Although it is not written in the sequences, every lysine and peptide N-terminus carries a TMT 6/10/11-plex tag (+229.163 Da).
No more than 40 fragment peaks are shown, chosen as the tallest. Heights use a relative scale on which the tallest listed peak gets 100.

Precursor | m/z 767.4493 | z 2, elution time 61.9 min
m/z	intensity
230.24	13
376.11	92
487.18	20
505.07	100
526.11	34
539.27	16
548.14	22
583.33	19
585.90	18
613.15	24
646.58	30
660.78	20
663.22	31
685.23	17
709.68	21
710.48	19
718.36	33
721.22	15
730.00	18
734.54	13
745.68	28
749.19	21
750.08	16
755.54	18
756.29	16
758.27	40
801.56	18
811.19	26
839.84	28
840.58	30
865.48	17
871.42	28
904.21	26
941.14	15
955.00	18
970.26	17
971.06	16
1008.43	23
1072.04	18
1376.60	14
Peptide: NLEAVDISSK
ID confidence: 95%
Calculated mass: 1532.8816 Da
Error: +1.6 ppm
Order taken from the database: N1-L2, E3-D6, I7-S9
Interpreted peaks: [(376.11, "y1"), (758.27, "prec-H2O²⁺"), (663.22, "y4"), (871.42, "b6"), (539.27, "y8²⁺")]

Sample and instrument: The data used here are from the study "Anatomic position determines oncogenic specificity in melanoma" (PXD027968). Sample from Homo sapiens. Experimental condition: strain: WM3918; material: melanoma cells; genotype: CRKL overexpression; extract: anti-V5 immunoprecipitation; multiplexed groups: V5-tagged CRKL bait (6 replicates) and untagged CRKL control (5 replicates). The digesting enzyme was trypsin. Spectra were acquired by CID fragmentation; the instrument was Orbitrap Fusion Lumos. Fragment tolerance: 0.5 m/z.